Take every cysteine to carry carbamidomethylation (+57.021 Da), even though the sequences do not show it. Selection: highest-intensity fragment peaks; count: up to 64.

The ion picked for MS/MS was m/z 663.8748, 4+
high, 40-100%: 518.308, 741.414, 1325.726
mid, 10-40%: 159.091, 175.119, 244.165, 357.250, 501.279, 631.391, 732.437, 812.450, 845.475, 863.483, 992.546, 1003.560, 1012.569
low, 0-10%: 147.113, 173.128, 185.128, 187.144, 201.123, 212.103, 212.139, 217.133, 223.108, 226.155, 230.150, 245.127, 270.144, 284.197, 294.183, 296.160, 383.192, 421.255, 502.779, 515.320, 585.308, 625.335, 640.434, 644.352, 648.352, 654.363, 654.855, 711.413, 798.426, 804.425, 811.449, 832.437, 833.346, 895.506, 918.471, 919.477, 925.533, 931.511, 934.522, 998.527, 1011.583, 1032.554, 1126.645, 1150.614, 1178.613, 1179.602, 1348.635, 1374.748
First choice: VSTKPSKGLIDKLTSYAMTIPFVR 0.90
Theoretical neutral mass: 2651.4720 Da | Precursor error: -0.7 ppm | Matched intensity: 36% | Protein: Trifunctional enzyme subunit alpha, mitochondrial (Hadha, G3GXQ3) | Species: Cricetulus griseus | Observed mass: 2651.470 Da | Stretches of unproven order: V1-D11, K12-Y16, F22-V23
Peak identities:
y1+	175.119
b3-H2O+	270.144
int(GLI)	284.197
y3+	421.255
y4-NH3+	501.279
y4+	518.308
y5+	631.391
y6+	732.437
y7-H2O+	845.475
y7+	863.483
b17++	895.506
y8+	934.522
b11+	1126.645

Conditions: Sample source (organism): Cricetulus griseus. Conditions of this sample: strain: CHO cells; material: cells; extract: membrane fraction. The proteins were cleaved with trypsin. Measured on Q Exactive HF. Fragment m/z values are singly charged equivalents where a charge could be assigned, and as recorded otherwise.